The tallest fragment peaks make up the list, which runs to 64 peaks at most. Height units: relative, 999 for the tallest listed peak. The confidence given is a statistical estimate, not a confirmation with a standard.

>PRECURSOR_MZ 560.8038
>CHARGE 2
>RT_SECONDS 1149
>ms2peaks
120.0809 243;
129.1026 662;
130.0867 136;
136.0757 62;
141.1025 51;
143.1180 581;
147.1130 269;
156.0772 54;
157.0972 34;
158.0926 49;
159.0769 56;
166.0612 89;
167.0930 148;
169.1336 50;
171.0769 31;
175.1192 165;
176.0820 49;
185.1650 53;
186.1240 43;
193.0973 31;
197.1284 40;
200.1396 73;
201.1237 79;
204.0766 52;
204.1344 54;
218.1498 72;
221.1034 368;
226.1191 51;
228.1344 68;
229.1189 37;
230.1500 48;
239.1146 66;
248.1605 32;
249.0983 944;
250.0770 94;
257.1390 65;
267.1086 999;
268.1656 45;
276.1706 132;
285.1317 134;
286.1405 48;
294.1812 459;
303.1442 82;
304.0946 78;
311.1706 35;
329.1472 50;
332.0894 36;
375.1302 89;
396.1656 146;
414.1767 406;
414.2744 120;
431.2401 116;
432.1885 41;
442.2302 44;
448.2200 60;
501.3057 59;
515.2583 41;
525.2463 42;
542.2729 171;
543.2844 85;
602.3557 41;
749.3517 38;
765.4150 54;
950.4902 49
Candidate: (cam)-LGQYTSPVAK - 0.75
Measured neutral mass: 1119.593 Da
Explained peaks:
  147.1130 y1
  218.1498 y2
  414.2744 y4
  501.3057 y5
  602.3557 y6
  765.4150 y7
  950.4902 y9
  228.1344 b2
  129.1026 y1-H2O
  130.0867 y1-NH3
  201.1237 y2-NH3
  143.1180 a1
  200.1396 a2
  136.0757 imm(Y)

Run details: enzyme=trypsin. The spectra come from Q Exactive HF, and fragmentation was by HCD.